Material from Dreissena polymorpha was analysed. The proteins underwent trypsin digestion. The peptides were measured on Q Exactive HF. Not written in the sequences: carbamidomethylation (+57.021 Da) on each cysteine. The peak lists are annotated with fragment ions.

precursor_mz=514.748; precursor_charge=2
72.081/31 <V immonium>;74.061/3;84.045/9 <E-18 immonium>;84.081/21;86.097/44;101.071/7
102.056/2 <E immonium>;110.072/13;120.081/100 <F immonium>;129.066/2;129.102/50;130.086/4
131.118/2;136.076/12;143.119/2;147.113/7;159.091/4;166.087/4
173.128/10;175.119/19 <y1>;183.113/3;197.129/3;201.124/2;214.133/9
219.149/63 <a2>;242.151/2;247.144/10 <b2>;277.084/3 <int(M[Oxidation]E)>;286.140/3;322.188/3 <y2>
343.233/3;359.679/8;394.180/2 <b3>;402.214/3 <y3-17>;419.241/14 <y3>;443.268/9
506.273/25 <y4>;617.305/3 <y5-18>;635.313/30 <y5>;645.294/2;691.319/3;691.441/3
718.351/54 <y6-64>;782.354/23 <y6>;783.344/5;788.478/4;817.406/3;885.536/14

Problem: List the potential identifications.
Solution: FVM[Oxidation]ESPFR
Confidence in the match: high, 99%

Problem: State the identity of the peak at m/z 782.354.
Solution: m/z 782.354 corresponds to y6, i.e. the last 6 residues (MESPFR), charge 1+.

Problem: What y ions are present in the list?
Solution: y1, y2, y3, y4, y5 and y6.